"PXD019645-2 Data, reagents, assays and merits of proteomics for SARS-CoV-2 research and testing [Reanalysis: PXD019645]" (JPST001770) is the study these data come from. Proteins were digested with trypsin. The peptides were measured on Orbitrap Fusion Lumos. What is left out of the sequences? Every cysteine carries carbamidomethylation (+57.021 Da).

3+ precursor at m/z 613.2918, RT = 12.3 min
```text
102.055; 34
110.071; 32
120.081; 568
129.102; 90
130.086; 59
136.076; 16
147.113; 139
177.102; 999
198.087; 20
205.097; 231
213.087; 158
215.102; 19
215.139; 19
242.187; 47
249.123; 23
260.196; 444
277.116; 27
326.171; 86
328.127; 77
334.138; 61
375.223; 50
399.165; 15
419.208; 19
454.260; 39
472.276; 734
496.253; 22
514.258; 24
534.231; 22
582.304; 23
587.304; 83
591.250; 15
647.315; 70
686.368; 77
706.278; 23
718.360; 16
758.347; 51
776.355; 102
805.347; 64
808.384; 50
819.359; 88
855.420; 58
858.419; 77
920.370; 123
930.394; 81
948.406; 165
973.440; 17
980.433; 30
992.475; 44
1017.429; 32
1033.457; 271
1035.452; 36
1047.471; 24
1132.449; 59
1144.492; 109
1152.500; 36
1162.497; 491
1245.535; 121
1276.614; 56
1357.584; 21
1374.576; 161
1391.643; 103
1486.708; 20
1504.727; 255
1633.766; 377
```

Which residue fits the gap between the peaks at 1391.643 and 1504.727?
Delta = 113.084; match: leucine or isoleucine (L/I) (residue mass 113.084).

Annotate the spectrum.
a2	177.102
y4	472.276
imm. F	120.081
y2	260.196
y14	1633.766
y13	1504.727
b2	205.097
internal DP	213.087
y1	147.113
y12	1391.643
y1-H2O	129.102
internal PDL	326.171
y5	587.304
y8	858.419
y6	686.368
b3	334.138
y1-NH3	130.086
y11	1276.614
y14-H2O 2+	808.384
y3	375.223
y2-H2O	242.187
y4-H2O	454.260
b10	1152.500
imm. E	102.055
internal FE	277.116
internal ELDR	514.258
internal FE-CO	249.123
internal DRFD	534.231
y13-H2O	1486.708
internal DV	215.102
y9	973.440

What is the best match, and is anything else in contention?
#1 GFELDRFDGDVDPDLK (near certain, 99%)

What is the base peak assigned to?
The signal at m/z 177.102 corresponds to a2, namely the first 2 residues (GF), charge 1+, minus CO.